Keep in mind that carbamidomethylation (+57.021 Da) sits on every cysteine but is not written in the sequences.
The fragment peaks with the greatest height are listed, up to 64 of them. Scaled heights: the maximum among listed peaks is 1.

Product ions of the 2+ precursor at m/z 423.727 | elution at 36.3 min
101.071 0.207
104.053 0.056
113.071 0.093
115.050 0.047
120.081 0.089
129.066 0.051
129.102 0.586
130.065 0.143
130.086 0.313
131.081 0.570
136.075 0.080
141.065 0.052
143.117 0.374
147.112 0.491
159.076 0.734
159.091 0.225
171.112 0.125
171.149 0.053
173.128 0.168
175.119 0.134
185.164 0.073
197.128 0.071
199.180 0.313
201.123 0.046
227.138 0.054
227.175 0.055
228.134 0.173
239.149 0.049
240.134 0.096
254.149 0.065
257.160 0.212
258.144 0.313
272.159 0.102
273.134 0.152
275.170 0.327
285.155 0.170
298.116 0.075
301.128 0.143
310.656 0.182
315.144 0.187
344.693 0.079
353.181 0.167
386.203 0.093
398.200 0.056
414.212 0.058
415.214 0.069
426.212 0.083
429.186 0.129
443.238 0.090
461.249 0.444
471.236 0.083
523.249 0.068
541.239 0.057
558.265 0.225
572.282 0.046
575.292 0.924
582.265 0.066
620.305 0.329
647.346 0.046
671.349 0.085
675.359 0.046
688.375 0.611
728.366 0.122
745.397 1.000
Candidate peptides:
* TGLNWQK [0.99]
Matched intensity: 77%
Cleavages seen: 6 of 6
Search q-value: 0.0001
From protein: C2 domain-containing protein (AXG93_879s1070, A0A176WS12)
Position in protein: 1075-1081
Taxon: Marchantia polymorpha
Observed mass: 845.439 Da
Stretches of unproven order: none
Peaks accounted for:
y(6)	745.397
y(4)	575.292
b(2)	159.076
y(5)	688.375
y(1)-H2O	129.102
a(2)	131.081
y(1)	147.112
y(3)	461.249
int(GL-CO)	143.117
y(2)	275.170
y(1)-NH3	130.086
y(2)-NH3	258.144
y(4)-NH3	558.265
immonium W	159.091
y(2)-H2O	257.160
immonium Q	101.071
int(WQ)	315.144
int(LN)	228.134
int(GLN)	285.155
int(NW-CO)	273.134
int(NW)	301.128
int(NWQ)	429.186
int(GL)	171.112
y(6)-NH3	728.366
b(3)	272.159
b(4)	386.203
y(3)-H2O	443.238
y(5)-NH3	671.349
int(GLNW)	471.236
y(5)²⁺	344.693
p-NH3²⁺	415.214
b(3)-H2O	254.149
int(LNW)	414.212
b(2)-H2O	141.065
b(5)	572.282

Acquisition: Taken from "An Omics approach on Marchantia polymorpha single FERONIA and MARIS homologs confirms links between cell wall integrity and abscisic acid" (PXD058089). Sample source (organism): Marchantia polymorpha. Conditions of this sample: run type: fraction series; material: thallus with rhizoids; pooled conditions: Tak-1, Tak-2, Mpfer-1, Mpmri-1; extract: strong cation exchange fractionation; fraction: SCX fraction 7. enzyme=trypsin. Mass spectrometer Q Exactive Plus, fragmentation HCD.